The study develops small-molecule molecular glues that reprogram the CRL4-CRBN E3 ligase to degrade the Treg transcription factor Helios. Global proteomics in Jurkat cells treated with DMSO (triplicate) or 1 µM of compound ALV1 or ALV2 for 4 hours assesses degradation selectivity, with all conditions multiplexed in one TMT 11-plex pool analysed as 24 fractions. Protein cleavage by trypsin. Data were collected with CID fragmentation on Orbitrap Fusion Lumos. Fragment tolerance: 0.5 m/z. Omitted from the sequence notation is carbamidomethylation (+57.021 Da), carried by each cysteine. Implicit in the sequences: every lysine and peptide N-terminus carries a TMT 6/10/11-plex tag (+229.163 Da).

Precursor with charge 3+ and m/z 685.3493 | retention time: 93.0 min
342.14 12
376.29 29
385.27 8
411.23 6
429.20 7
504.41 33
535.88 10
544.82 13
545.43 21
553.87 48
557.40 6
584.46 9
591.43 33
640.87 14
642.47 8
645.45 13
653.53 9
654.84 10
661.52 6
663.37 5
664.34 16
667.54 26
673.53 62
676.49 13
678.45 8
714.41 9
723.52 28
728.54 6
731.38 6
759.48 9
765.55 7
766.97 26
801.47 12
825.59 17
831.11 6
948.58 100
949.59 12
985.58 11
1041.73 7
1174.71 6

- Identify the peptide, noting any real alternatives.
  LVDEDFPEDSSSQK
Posterior probability: 0.99

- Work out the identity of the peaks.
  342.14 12 n/a
376.29 29 y1
385.27 8 n/a
411.23 6 n/a
429.20 7 n/a
504.41 33 y2
535.88 10 n/a
544.82 13 y8-H2O++
545.43 21 n/a
553.87 48 y8++
557.40 6 b3
584.46 9 n/a
591.43 33 y3
640.87 14 n/a
642.47 8 n/a
645.45 13 b9++
653.53 9 n/a
654.84 10 n/a
661.52 6 y4-NH3
663.37 5 n/a
664.34 16 n/a
667.54 26 n/a
673.53 62 n/a
676.49 13 n/a
678.45 8 y4
714.41 9 n/a
723.52 28 b11-H2O++
728.54 6 n/a
731.38 6 n/a
759.48 9 n/a
765.55 7 y5
766.97 26 b12-H2O++
801.47 12 b5
825.59 17 n/a
831.11 6 b13-H2O++
948.58 100 b6
949.59 12 b6 iso1
985.58 11 n/a
1041.73 7 n/a
1174.71 6 b8

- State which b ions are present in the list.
  b3, b5, b6, b8 and b9.

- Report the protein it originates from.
  RAB7A-interacting MON1-CCZ1 complex subunit 1 (RIMOC1, A6NDU8), residues 82 to 95.

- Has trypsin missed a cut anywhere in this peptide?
  Count: 0.